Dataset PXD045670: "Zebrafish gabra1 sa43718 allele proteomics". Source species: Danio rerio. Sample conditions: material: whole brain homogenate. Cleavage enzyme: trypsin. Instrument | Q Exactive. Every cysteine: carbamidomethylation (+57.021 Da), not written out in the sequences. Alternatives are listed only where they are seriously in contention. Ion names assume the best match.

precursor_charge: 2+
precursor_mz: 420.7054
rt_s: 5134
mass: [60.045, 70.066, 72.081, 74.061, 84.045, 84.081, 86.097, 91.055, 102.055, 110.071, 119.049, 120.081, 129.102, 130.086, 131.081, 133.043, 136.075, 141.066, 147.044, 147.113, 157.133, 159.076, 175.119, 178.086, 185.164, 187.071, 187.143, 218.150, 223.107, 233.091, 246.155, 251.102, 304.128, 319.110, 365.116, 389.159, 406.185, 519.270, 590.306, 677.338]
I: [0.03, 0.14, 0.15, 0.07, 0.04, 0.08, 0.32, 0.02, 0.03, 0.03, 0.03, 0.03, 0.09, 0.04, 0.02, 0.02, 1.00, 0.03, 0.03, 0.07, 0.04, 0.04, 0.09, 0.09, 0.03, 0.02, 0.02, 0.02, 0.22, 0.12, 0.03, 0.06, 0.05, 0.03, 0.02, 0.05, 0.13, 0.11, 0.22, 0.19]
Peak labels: 175.119: y1+ | 246.155: y2+ | 406.185: y3+ | 519.270: y4+ | 590.306: y5+ | 677.338: y6+ | 251.102: b2+ | 389.159: y3-NH3+ | 233.091: b2-H2O+ | 304.128: b3-H2O+ | 223.107: a2+ | 131.081: int. SA-CO | 141.066: int. SA-H2O | 159.076: int. SA | 60.045: immonium S | 86.097: immonium L/I | 133.043: immonium C(cam) | 136.075: immonium Y
Shortlist:
- YSAICAR (confidence 99%)
Modified residues: only the fixed ones | Chemical formula: C35H57N11O11S | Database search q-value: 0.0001 | Protein's organism: Danio rerio | Precursor neutral mass: 839.396 Da